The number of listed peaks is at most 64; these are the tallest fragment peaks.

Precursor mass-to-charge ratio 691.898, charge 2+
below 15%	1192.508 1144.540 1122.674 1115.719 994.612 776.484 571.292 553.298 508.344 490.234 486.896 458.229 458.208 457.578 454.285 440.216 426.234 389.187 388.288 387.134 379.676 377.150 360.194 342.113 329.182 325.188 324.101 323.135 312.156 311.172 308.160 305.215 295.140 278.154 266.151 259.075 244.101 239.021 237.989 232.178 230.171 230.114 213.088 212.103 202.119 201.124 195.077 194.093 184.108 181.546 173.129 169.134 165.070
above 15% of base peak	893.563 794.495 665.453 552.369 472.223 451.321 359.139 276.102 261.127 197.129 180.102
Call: IM(+15.99)QTVEITK(+304.21) (99%)
PTMs: oxidation on M2 and a TMTpro tag on K9
Chemical formula: C54[13C]7H108N12[15N]2O19S
Matched intensity: 65%
Cleavages seen: 7 of 8
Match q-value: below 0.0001
From protein: Septin-4 (Septin4, P28661)
Position in protein: 182-190
Precursor neutral mass: 1381.781 Da
Residues whose order the peaks leave open: I1-M2
Annotation:
- 173.13: TV-CO internal
- 197.13: b2-CH4SO
- 201.12: TV internal
- 202.12: QT-CO internal
- 212.10: QT-H2O internal
- 230.11: QT internal
- 261.13: b2
- 276.10: M(+15.99)Q internal
- 305.22: cleaved tag
- 311.17: QTV-H2O internal
- 325.19: b3-CH4SO
- 329.18: QTV internal
- 359.14: M(+15.99)QT-H2O internal
- 377.15: M(+15.99)QT internal
- 389.19: b3
- 426.23: b4-CH4SO
- 451.32: y1
- 458.23: QTVE internal
- 472.22: b4-H2O
- 490.23: b4
- 552.37: y2
- 571.29: b5-H2O
- 665.45: y3
- 776.48: y4-H2O
- 794.50: y4
- 893.56: y5
- 994.61: y6
- 1122.67: y7

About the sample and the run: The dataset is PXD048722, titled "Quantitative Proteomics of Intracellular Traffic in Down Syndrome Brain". The analysed material came from Mus musculus. Sample conditions: strain: Ts65Dn x B6C3F1 offspring; material: cerebral cortex synaptic fraction; extract: Triton-insoluble synaptic fraction. The proteins had been digested by trypsin. Tandem mass spectra were obtained on Orbitrap Fusion.